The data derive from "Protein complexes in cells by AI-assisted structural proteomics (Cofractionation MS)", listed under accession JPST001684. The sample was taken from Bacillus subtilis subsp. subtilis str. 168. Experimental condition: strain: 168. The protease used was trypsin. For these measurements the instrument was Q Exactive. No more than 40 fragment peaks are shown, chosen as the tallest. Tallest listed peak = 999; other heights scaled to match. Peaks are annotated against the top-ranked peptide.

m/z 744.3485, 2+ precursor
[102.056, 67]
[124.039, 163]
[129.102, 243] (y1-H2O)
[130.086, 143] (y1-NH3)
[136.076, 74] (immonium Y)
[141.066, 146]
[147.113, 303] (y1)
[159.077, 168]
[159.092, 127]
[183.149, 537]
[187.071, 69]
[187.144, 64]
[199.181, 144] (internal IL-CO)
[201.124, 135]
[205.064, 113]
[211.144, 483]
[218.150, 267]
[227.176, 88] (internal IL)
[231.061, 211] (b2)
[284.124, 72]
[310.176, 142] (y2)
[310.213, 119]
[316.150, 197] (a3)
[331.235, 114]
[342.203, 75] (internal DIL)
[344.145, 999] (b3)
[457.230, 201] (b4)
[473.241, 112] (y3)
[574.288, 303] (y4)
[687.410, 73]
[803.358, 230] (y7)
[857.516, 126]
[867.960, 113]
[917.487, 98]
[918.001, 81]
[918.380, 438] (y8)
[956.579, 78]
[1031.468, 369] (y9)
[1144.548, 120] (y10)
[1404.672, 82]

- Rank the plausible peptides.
  1. DDILIDGGN[Deamidated]TYYK (95%)

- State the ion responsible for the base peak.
  m/z 344.145 is assigned as b3, that is, the first 3 residues (DDI), charge 1+.